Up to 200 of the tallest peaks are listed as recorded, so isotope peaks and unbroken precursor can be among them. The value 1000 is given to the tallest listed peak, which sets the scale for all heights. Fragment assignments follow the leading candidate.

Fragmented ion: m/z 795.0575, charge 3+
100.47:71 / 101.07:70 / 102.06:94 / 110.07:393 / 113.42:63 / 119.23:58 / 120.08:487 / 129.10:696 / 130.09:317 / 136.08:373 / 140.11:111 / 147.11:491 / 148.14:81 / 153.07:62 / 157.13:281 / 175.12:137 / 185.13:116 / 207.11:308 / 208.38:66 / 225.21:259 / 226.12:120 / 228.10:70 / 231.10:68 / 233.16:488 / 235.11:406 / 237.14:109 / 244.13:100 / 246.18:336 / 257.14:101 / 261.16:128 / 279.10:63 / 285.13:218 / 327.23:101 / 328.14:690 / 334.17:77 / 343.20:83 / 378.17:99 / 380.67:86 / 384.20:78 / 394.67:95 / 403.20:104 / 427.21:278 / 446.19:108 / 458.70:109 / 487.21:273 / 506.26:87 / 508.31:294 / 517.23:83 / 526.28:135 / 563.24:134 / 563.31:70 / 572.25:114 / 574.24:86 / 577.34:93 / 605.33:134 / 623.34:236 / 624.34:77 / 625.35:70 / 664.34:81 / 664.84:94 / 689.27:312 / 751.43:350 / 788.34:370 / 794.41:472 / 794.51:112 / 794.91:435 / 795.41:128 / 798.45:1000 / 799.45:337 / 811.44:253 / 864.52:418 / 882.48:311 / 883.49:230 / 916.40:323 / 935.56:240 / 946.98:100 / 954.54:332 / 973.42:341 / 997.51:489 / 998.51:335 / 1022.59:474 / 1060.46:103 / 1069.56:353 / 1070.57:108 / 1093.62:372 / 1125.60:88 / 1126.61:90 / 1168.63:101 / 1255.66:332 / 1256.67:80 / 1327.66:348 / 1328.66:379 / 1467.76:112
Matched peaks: 147.11 y1 +K, 246.18 y2 +V, 508.31 y4 +YV, 623.34 y5 +D, 751.43 y6 +K, 864.52 y7 +I, 935.56 y8 +A, 1022.59 y9 +S, 1093.62 y10 +A, 1467.76 y14, 328.14 b2 +(carb)-FH, 427.21 b3 +V, 574.24 b4 +M(ox), 689.27 b5 +D, 788.34 b6 +V, 394.67 b6++, 916.40 b7 +Q, 458.70 b7++, 973.42 b8 +G, 487.21 b8++, 1060.46 b9 +S, 129.10 y1-H2O, 130.09 y1-NH3, 605.33 y5-H2O, 572.25 b10-H2O++, 157.13 AI-CO internal, 185.13 AI internal, 231.10 TE internal, 237.14 HV internal, 244.13 KD internal, 279.10 DY internal, 343.20 ASAI internal, 378.17 DYV internal, 506.26 KDYV internal, 101.07 imm. Q, 102.06 imm. E, 110.07 imm. H, 120.08 imm. F, 136.08 imm. Y, 624.34 y5 iso1
Rank 1: (carb)-FHVM(ox)DVQGSTEASAIKDYVVK
Estimated confidence: 80%
Precursor neutral mass: 2382.151 Da

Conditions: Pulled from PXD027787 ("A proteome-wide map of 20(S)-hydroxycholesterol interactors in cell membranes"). The sample analysed here came from Mus musculus. A biotinylated, photoreactive chemoproteomics probe mimicking the osteogenic oxysterol 20(S)-hydroxycholesterol was used to map its protein interactors in membranes of living mouse fibroblasts. Probe pulldowns with competition by 20(S)-hydroxycholesterol and related sterols were quantified by TMT multiplexing or label-free analysis. Biotinylated probe pulldowns from NIH3T3 cell lysates; on-bead reduction, alkylation and trypsin digestion; C18 stage-tip desalting; TMT6/TMT10 labelling or label-free; Orbitrap Eclipse with real-time search and Q Exactive HF. Sample details: strain: NIH3T3; material: cell lysate; extract: biotinylated 20(S)-hydroxycholesterol probe pulldown. Protease: trypsin. For these spectra the fragmentation method was HCD.